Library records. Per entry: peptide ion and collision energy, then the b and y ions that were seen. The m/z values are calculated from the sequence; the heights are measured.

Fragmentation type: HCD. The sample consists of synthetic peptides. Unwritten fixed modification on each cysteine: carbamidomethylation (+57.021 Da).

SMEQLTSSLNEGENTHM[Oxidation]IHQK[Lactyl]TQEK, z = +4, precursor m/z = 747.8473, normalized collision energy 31
> 147.11 64 <y1>,
> 219.08 95 <b2>,
> 276.16 19 <y2>,
> 348.12 38 <b3>,
> 404.21 15 <y3>,
> 417.22 16 <y6 2+>,
> 476.18 88 <b4>,
> 490.25 3 <y11 3+>,
> 589.27 7 <b5>,
> 590.28 19 <y14 3+>,
> 615.81 4 <y9 2+>,
> 633.30 5 <y15 3+>,
> 671.31 20 <y16 3+>,
> 684.34 15 <y10 2+>,
> 705.38 28 <y5>,
> 709.00 14 <y17 3+>,
> 734.86 2 <y11 2+>,
> 738.01 15 <y18 3+>,
> 762.00 16 <b20 3+>,
> 767.03 19 <y19 3+>,
> 791.89 12 <y12 2+>,
> 800.71 14 <y20 3+>,
> 833.44 9 <y6>,
> 856.41 10 <y13 2+>,
> 864.38 3 <b8>,
> 884.92 100 <y14 2+>,
> 949.44 64 <y15 2+>,
> 1006.46 58 <y16 2+>,
> 1063.00 27 <y17 2+>,
> 1083.58 5 <y8>,
> 1106.52 41 <y18 2+>,
> 1150.03 37 <y19 2+>,
> 1200.56 13 <y20 2+>,
> 1220.55 1 <b11>

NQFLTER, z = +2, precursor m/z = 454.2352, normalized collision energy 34
> 175.12 83 <y1>,
> 243.11 23 <b2>,
> 259.65 2 <y4 2+>,
> 304.16 11 <y2>,
> 333.18 5 <y5 2+>,
> 390.18 7 <b3>,
> 405.21 52 <y3>,
> 518.29 74 <y4>,
> 665.36 100 <y5>,
> 793.42 5 <y6>

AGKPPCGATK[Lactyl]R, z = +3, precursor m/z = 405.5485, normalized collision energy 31
> 129.07 40 <b2>,
> 175.12 100 <y1>,
> 177.61 1 <b4 2+>,
> 188.12 3 <y2 2+>,
> 238.65 5 <y3 2+>,
> 257.16 3 <b3>,
> 354.21 3 <b4>,
> 370.18 1 <b8 2+>,
> 375.24 71 <y2>,
> 382.69 2 <y6 2+>,
> 451.27 1 <b5>,
> 476.28 20 <y3>,
> 479.74 1 <y8 2+>,
> 547.32 6 <y4>,
> 572.30 13 <y10 2+>,
> 604.34 28 <y5>,
> 840.40 1 <b9>

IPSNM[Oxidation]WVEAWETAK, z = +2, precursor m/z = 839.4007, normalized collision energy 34
> 147.11 100 <y1>,
> 218.15 77 <y2>,
> 298.18 25 <b3>,
> 319.20 74 <y3>,
> 448.24 12 <y4>,
> 1230.56 22 <b10>,
> 1359.60 61 <b11>,
> 1460.65 31 <b12>,
> 1531.69 19 <b13>

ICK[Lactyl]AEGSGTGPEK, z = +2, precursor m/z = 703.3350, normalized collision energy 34
> 147.11 27 <y1>,
> 274.12 3 <b2>,
> 373.21 15 <y3>,
> 430.23 21 <y4>,
> 531.28 7 <y5>,
> 588.30 12 <y6>,
> 675.33 9 <y7>,
> 732.35 47 <y8>,
> 861.39 100 <y9>,
> 932.43 61 <y10>,
> 1132.55 43 <y11>

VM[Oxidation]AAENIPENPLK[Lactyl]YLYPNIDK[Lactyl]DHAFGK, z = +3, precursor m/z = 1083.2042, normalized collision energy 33
> 147.11 100 <y1>,
> 204.13 25 <y2>,
> 247.11 36 <b2>,
> 318.15 42 <b3>,
> 351.20 23 <y3>,
> 389.19 59 <b4>,
> 657.33 27 <y11 2+>,
> 745.35 49 <b7>,
> 1476.71 58 <y12>

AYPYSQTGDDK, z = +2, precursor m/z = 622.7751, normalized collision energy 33
> 147.11 11 <y1>,
> 235.11 11 <b2>,
> 262.14 28 <y2>,
> 332.16 1 <b3>,
> 377.17 3 <y3>,
> 434.19 12 <y4>,
> 505.72 74 <y9 2+>,
> 535.24 27 <y5>,
> 587.26 1 <y10 2+>,
> 663.29 8 <y6>,
> 750.33 100 <y7>,
> 913.39 65 <y8>,
> 1010.44 81 <y9>

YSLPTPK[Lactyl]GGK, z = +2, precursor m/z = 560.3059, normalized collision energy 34
> 147.11 13 <y1>,
> 251.10 25 <b2>,
> 261.16 8 <y3>,
> 330.19 2 <y6 2+>,
> 378.72 28 <y7 2+>,
> 430.23 6 <b7 2+>,
> 435.26 6 <y8 2+>,
> 461.27 5 <y4>,
> 558.32 98 <y5>,
> 659.37 17 <y6>,
> 756.43 100 <y7>,
> 869.51 9 <y8>,
> 956.54 8 <y9>

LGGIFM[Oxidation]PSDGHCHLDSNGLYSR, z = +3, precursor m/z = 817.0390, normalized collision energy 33
> 171.11 28 <b2>,
> 175.12 39 <y1>,
> 228.13 100 <b3>,
> 262.15 11 <y2>,
> 341.22 13 <b4>,
> 425.21 17 <y3>,
> 581.29 12 <y10 2+>,
> 595.32 18 <y5>,
> 709.36 13 <y6>,
> 758.34 18 <y13 2+>,
> 796.39 83 <y7>,
> 911.42 75 <y8>,
> 927.90 50 <b17 2+>,
> 1024.51 55 <y9>,
> 1161.56 60 <y10>,
> 1515.68 9 <y13>